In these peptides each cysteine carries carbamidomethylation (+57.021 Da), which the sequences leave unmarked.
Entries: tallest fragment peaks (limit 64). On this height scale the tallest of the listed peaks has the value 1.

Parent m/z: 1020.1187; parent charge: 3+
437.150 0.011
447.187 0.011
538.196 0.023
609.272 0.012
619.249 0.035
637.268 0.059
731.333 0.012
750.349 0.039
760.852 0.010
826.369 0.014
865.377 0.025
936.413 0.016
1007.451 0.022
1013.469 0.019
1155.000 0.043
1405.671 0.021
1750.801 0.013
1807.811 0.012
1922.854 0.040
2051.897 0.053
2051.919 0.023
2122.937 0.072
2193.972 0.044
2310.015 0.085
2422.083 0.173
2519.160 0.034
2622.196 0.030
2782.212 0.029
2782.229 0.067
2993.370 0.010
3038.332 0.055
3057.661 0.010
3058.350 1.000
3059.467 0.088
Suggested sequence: FECTVIDAAQ(deam)N(deam)GVMDSSSRPNADDSTLR
How sure: 0.99
Lower-ranked matches: n/a
PTMs: deamidation on Q10 and deamidation on N11
Chemical formula: C123H196N36O51S2
Theoretical neutral mass: 3057.3292 Da
Cleavages seen: 13 of 27
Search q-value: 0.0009
Precursor neutral mass: 3057.334 Da
Order taken from the database: F1-E2, N11-G12, S16-R28
Annotated peaks:
- 437.150: b3
- 538.196: b4
- 609.272: a5
- 637.268: b5
- 750.349: b6
- 760.852: y14++
- 826.369: y15++
- 865.377: b7
- 936.413: b8
- 1007.451: b9
- 1155.000: y22++
- 1405.671: y13
- 1750.801: y16
- 1922.854: y18
- 2051.897: y19
- 2122.937: y20
- 2193.972: y21
- 2422.083: y23
- 2622.196: y25
- 2782.229: y26
- 3058.350: precursor

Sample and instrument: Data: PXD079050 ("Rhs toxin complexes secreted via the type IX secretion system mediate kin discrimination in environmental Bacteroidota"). The biological source of the sample is Chryseobacterium nematophagum. The peptides come from proteins digested with trypsin. Instrument: timsTOF HT.